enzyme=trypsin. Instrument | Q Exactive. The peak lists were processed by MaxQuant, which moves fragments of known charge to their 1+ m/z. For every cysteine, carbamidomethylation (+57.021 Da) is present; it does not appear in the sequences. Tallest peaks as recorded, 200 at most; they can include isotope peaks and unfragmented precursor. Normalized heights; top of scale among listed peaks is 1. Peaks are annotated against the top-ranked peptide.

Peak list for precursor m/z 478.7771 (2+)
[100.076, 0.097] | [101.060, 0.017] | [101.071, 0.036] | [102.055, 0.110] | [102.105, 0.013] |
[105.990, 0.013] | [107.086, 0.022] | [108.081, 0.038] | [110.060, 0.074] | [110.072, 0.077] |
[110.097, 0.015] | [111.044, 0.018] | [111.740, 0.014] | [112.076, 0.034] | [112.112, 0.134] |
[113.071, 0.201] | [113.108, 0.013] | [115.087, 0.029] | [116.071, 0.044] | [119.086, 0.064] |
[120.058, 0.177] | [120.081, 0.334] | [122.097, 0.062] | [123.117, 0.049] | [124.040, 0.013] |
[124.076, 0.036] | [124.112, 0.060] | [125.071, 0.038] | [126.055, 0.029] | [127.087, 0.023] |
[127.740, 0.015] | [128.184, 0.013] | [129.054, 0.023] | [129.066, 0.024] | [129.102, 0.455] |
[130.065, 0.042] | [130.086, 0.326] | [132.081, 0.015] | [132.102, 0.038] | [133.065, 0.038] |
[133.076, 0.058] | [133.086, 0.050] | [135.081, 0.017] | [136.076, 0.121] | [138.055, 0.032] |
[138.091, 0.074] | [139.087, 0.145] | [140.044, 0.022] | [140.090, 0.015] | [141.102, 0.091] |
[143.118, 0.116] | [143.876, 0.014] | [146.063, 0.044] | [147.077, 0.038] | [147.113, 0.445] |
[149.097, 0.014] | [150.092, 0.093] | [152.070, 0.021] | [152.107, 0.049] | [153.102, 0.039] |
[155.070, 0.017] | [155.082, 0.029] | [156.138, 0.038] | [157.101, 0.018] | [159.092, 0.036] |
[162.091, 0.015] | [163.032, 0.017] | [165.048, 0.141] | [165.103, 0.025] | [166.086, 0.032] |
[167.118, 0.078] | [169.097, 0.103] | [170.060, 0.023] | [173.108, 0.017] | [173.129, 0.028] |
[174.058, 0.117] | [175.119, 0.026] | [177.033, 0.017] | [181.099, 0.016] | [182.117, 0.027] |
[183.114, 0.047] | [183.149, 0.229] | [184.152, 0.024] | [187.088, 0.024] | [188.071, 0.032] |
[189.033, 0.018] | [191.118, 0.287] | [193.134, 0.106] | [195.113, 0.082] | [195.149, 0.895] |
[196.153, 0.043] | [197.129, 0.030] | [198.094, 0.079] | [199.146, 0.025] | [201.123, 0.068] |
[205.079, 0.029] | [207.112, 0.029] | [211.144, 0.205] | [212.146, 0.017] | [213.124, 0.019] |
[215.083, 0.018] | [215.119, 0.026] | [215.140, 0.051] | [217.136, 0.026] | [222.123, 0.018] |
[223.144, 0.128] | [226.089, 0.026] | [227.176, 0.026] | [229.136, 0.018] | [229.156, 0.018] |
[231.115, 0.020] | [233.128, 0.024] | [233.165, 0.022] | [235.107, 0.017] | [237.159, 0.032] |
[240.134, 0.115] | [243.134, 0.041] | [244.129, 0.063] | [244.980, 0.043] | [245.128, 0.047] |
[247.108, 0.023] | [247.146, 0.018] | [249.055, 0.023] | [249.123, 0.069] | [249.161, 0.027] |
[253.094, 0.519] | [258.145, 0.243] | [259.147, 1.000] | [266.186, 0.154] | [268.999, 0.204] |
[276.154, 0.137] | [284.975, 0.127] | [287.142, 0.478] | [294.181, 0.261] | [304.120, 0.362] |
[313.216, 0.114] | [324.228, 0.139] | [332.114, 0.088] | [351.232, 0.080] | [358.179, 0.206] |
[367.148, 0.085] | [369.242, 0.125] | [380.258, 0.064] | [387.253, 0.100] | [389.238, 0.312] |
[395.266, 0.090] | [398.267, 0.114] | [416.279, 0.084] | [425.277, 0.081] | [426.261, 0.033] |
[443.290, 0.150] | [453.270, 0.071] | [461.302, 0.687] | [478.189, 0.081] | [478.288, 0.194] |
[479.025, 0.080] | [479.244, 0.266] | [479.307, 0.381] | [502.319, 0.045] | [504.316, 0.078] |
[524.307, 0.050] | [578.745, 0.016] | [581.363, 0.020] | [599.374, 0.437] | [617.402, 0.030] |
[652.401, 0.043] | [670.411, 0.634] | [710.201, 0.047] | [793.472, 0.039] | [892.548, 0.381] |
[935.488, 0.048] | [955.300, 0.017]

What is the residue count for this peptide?
Its length is 8 residues.

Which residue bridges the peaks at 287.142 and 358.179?
It works out to 71.037, which fits alanine (A) (residue mass 71.037).

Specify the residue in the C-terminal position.
K = lysine.

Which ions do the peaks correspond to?
E immonium at 102.06; y1-H2O at 129.10; y1-NH3 at 130.09; a1 at 146.06; y1 at 147.11; b1 at 174.06; b2-CH4SO at 223.14; y2-H2O at 258.15; a2 at 259.15; y2 at 276.15; b2 at 287.14; b3-CH4SO at 294.18; int PLL at 324.23; b3 at 358.18; y3 at 389.24; int IAPL at 395.27; int PLLE at 453.27; y4 at 502.32; b5-CH4SO at 504.32; y5-H2O at 581.36; y5 at 599.37; b6-CH4SO at 617.40; y6-H2O at 652.40; y6 at 670.41

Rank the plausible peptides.
[Delta:H(2)C(2)]-M[Oxidation]IAPLLEK (strong)

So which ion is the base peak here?
Assignment for m/z 259.147: a2, i.e. the first 2 residues (MI), charge 1+, minus CO.